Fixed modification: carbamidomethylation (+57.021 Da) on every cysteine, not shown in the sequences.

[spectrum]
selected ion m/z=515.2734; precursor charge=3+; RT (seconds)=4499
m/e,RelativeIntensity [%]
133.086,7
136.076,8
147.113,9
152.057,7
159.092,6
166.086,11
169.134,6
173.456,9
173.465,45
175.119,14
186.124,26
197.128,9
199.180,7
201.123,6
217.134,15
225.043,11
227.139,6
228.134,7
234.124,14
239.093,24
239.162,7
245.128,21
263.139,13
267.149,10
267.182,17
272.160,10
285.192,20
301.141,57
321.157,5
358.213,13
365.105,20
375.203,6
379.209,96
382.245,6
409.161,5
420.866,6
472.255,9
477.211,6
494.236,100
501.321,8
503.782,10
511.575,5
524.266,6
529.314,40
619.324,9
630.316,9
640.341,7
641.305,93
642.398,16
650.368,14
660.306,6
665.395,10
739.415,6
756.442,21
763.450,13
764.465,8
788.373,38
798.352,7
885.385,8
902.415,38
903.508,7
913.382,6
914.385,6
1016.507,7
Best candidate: GKVPFLNFFDGFR [moderate, 80%]; else GKVPFINFFDGFR [very weak, 15%]
Measured neutral mass: 1542.798 Da
Ions assigned for the leading candidate:
175.119: y(1)
379.209: y(3)
494.236: y(4)
641.305: y(5)
321.157: y(5)++
788.373: y(6)
902.415: y(7)
630.316: y(10)++
186.124: b(2)
285.192: b(3)
382.245: b(4)
529.314: b(5)
642.398: b(6)
756.442: b(7)
903.508: b(8)
477.211: y(4)-NH3
885.385: y(7)-NH3
267.182: b(3)-H2O
739.415: b(7)-NH3
501.321: a(5)
169.134: VP-CO internal
197.128: VP internal
217.134: PF-CO internal
228.134: LN internal
245.128: PF internal
358.213: PFL internal
375.203: FLN internal
472.255: PFLN internal
619.324: PFLNF internal

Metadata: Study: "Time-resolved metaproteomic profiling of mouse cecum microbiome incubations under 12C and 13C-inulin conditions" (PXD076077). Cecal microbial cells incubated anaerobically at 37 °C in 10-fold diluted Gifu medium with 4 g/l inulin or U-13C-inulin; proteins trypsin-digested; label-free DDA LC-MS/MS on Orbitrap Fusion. Cleaved with trypsin. The peptide ions were fragmented by HCD; the mass spectrometer was Orbitrap Fusion.